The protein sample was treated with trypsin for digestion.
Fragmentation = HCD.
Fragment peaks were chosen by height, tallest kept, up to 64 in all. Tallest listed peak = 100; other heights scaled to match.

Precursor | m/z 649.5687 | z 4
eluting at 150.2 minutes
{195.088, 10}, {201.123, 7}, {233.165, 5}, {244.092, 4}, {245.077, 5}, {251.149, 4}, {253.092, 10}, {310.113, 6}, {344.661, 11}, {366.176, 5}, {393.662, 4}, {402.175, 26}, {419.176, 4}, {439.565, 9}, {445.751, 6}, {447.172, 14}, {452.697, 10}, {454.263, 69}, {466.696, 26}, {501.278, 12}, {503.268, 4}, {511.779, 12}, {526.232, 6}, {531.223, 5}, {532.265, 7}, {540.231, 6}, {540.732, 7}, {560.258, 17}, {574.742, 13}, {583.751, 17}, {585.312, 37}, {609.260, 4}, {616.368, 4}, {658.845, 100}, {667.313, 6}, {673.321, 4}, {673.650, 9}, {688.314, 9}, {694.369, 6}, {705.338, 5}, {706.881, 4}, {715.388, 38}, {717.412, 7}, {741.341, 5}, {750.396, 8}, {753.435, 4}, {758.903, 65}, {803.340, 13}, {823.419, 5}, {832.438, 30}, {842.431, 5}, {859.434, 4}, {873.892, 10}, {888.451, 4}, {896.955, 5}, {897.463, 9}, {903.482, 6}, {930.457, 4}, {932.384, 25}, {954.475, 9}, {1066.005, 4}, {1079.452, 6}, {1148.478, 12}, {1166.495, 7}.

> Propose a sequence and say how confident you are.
{"GHDHLQDEFSIFFDHLRPAASR": 0.99}

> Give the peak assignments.
b2 at 195.09 | int SI at 201.12 | int QD at 244.09 | int DE at 245.08 | int HL at 251.15 | int HD at 253.09 | b3 at 310.11 | b6++ at 344.66 | int DHL at 366.18 | b7-NH3++ at 393.66 | b7++ at 402.18 | a4 at 419.18 | y11+++ at 439.57 | y8-NH3++ at 445.75 | b4 at 447.17 | y8++ at 454.26 | b8++ at 466.70 | y5 at 501.28 | y9-NH3++ at 503.27 | y9++ at 511.78 | b9-H2O++ at 531.22 | a5 at 532.27 | b9++ at 540.23 | b9++ isotope at 540.73 | b5 at 560.26 | b10-H2O++ at 574.74 | b10++ at 583.75 | y10++ at 585.31 | y11++ at 658.85 | b6 at 688.31 | y12-NH3++ at 706.88 | y12++ at 715.39 | y13-NH3++ at 750.40 | y7-NH3 at 753.44 | y13++ at 758.90 | b7 at 803.34 | y14++ at 832.44 | y15-NH3++ at 888.45 | y15++ at 896.96 | y15++ isotope at 897.46 | b8 at 932.38 | y16++ at 954.48 | b9 at 1079.45 | b10-H2O at 1148.48 | b10 at 1166.50